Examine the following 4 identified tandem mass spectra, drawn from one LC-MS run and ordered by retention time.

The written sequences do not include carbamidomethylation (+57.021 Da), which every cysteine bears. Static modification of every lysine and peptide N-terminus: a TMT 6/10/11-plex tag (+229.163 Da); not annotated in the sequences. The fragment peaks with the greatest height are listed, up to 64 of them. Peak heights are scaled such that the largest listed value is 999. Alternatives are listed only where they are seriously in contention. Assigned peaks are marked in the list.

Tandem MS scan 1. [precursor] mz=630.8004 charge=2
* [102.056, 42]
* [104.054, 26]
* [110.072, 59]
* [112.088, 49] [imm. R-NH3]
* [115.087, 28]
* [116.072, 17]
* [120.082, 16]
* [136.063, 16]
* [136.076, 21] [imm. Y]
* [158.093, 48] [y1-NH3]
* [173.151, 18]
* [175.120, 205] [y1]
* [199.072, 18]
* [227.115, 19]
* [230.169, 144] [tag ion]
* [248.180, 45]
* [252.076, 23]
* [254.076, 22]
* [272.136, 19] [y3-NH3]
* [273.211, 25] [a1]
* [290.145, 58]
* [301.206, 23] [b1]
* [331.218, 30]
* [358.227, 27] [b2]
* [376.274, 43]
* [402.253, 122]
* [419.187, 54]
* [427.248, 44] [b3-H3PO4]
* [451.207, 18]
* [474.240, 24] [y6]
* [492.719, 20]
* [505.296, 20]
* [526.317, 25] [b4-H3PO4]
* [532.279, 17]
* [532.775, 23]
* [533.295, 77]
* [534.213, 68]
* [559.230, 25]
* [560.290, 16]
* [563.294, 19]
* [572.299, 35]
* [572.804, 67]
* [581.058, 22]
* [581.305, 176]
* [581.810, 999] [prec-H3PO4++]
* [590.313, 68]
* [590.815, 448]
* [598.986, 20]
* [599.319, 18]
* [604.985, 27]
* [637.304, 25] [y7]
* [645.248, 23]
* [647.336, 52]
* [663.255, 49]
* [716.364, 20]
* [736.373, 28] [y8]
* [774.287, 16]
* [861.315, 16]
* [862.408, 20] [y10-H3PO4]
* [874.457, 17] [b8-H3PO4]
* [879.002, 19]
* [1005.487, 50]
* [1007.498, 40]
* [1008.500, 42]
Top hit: AGS[Phospho]VYGGAGGR, 95%
Calculated monoisotopic mass: 1259.5863 Da
Precursor error: -0.0 ppm
Share of listed intensity explained: 45%
Source protein: Keratin 15 (krt15, B0UYS0)
Observed mass: 1259.586 Da
Order taken from the database: G6-G10

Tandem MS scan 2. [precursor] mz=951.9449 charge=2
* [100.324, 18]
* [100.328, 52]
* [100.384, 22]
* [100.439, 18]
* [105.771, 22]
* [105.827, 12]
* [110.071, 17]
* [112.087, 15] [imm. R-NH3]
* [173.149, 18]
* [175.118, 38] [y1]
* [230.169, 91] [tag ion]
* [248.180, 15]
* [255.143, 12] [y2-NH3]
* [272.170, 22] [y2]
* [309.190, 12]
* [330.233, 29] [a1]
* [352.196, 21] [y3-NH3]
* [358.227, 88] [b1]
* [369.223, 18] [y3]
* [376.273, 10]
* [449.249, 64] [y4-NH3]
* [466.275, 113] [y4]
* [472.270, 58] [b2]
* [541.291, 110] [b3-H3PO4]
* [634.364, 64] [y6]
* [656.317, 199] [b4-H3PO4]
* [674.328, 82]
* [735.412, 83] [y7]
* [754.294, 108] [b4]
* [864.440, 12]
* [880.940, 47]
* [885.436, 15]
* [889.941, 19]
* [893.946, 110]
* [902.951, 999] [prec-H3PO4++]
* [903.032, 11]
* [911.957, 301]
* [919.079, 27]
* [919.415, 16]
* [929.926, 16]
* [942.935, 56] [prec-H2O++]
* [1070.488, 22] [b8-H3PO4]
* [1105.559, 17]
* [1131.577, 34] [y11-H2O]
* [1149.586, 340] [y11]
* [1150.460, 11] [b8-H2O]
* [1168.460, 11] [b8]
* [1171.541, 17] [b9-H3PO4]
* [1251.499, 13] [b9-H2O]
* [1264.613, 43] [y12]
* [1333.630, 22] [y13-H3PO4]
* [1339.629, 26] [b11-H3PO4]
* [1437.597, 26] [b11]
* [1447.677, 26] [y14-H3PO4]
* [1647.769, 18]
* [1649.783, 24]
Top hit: QNS[Phospho]DPTSETPAPPPR, 99%
Calculated monoisotopic mass: 1901.8723 Da
Precursor error: +1.5 ppm
Share of listed intensity explained: 75%
Source protein: non-specific serine/threonine protein kinase (tnikb, A0A8M2BA19)
Observed mass: 1901.875 Da
Order taken from the database: P5-E8, P10-A11

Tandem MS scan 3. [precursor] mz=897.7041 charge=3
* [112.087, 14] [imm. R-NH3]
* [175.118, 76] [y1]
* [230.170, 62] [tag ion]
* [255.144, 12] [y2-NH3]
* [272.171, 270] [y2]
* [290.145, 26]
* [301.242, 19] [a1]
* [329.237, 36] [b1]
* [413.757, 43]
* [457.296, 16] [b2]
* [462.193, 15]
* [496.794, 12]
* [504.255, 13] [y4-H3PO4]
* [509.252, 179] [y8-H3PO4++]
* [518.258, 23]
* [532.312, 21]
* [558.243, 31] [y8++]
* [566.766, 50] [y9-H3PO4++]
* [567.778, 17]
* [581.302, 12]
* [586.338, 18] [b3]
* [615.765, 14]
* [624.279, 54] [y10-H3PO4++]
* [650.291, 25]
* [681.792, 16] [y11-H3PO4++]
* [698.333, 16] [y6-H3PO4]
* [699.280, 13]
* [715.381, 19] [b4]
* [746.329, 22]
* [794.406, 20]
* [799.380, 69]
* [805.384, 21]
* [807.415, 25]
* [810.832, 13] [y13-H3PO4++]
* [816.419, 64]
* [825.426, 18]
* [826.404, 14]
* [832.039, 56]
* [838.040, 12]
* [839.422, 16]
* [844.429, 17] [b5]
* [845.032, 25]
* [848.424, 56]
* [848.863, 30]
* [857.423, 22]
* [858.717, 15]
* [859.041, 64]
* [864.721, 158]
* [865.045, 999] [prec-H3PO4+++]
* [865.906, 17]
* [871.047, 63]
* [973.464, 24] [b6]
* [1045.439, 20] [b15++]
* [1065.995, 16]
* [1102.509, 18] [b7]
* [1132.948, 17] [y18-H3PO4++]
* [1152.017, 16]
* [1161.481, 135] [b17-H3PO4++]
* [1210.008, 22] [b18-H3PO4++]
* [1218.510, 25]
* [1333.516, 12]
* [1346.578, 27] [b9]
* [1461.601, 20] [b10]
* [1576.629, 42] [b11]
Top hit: VQEEEEEEDDDYRGHYS[Phospho]PR, 99%
Calculated monoisotopic mass: 2690.0973 Da
Precursor error: -2.5 ppm
Share of listed intensity explained: 68%
Source protein: Regulation of nuclear pre-mRNA domain-containing protein 1B isoform X1 (rprd1b, A0A8M2B9C1)
Observed mass: 2690.090 Da
Order taken from the database: E8-D9, Y12-H15, Y16-S17

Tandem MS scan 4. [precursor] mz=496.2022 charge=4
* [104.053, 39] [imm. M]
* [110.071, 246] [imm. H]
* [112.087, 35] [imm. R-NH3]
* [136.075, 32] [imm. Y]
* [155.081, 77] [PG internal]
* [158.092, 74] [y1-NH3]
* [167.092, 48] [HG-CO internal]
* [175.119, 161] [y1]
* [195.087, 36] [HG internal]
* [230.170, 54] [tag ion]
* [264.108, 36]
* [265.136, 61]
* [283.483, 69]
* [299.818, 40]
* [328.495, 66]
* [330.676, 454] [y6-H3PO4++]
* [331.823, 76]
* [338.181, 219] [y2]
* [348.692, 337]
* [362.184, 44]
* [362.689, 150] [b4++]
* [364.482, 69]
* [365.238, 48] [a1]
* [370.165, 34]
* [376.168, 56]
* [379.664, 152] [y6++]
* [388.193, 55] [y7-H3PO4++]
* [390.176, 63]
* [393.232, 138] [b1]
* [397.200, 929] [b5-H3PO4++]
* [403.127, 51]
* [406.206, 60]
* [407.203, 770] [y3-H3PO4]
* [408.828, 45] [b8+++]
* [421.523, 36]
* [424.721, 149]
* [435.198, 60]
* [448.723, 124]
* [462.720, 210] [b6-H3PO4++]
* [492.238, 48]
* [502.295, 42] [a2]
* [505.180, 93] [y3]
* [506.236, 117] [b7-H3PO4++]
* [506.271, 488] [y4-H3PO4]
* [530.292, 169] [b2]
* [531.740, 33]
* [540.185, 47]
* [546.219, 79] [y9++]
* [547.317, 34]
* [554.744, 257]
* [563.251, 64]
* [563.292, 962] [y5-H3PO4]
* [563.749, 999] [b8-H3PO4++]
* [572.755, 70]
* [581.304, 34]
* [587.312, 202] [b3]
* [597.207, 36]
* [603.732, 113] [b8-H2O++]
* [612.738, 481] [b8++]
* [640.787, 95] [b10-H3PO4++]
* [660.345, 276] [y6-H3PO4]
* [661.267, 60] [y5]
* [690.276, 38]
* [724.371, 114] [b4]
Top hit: YHGHS[Phospho]MSDPGVS[Phospho]YR, 90%; else YHGHSMS[Phospho]DPGVS[Phospho]YR, 10%
Positional isomers that this scan does not fully resolve.
Calculated monoisotopic mass: 1980.7794 Da
Precursor error: +0.2 ppm
Share of listed intensity explained: 80%
Observed mass: 1980.780 Da
Order taken from the database: M6-D8, G10-V11

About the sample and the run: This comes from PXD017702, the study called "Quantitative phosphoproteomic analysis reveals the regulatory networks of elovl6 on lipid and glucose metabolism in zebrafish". The biological material was derived from Danio rerio. The study asks how loss of the fatty acid elongase elovl6 rewires lipid and glucose metabolism in zebrafish liver. Livers of wild-type and elovl6 knockout fish (three fish pooled per sample, three samples per genotype) were analysed by transcriptomics, TMT proteomics and TMT phosphoproteomics. These runs are high-pH fractions of one TMT-labelled, phosphopeptide-enriched pool holding both genotypes. The digest was prepared with trypsin. Peptides were fragmented with HCD and the spectra were recorded on Q Exactive Plus.